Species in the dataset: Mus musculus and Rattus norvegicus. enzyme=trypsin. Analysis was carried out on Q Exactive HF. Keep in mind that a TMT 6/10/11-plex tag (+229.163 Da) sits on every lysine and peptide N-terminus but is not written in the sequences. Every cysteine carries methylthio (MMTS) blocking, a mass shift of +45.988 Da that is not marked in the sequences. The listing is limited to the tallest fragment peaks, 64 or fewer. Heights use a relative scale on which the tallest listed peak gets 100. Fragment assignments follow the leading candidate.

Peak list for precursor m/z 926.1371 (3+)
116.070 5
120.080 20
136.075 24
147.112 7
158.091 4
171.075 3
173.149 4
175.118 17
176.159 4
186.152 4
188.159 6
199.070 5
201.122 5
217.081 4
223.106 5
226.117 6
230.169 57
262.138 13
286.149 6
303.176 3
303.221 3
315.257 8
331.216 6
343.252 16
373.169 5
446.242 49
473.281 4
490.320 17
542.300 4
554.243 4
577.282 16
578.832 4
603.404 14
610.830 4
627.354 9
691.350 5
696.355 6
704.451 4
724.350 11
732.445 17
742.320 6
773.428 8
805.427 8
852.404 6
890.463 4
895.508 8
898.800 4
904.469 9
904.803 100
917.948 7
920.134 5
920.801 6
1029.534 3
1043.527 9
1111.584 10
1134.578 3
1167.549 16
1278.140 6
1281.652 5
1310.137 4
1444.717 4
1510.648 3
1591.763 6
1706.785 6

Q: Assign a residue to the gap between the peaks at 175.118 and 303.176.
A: Peak-to-peak difference 128.058; matches glutamine (Q), residue mass 128.059.

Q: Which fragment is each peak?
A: y(1)+ (175.118); y(2)+ (303.176); y(4)+ (473.281); y(6)+ (691.350); y(9)++ (610.830); y(12)++ (805.427); b(1)+ (331.216); b(2)+ (446.242); b(3)+ (577.282); b(4)+ (724.350); b(5)+ (852.404); b(8)+ (1167.549); b(14)++ (1043.527); y(1)-NH3+ (158.091); y(2)-NH3+ (286.149); y(6)-CH4SO+ (627.354); y(9)-CH4SO++ (578.832); y(12)-CH4SO++ (773.428); a(1)+ (303.221); a(4)+ (696.355); prec-CH4SO+++ (904.803); prec-H2O+++ (920.134); imm. F (120.080); cleaved tag (230.169)

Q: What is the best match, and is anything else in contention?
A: TDMFQTVDLFEGKDM[Oxidation]AAVQR (almost certain)

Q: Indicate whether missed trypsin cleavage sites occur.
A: 1, on the C-terminal side of K13.

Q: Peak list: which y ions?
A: y1, y2, y4, y6, y9 and y12.

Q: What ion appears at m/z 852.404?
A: At m/z 852.404: b(5)+, corresponding to the first 5 residues (TDMFQ), charge 1+.

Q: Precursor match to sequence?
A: The calculated m/z comes out at 926.1399, for an error of -3.0 ppm.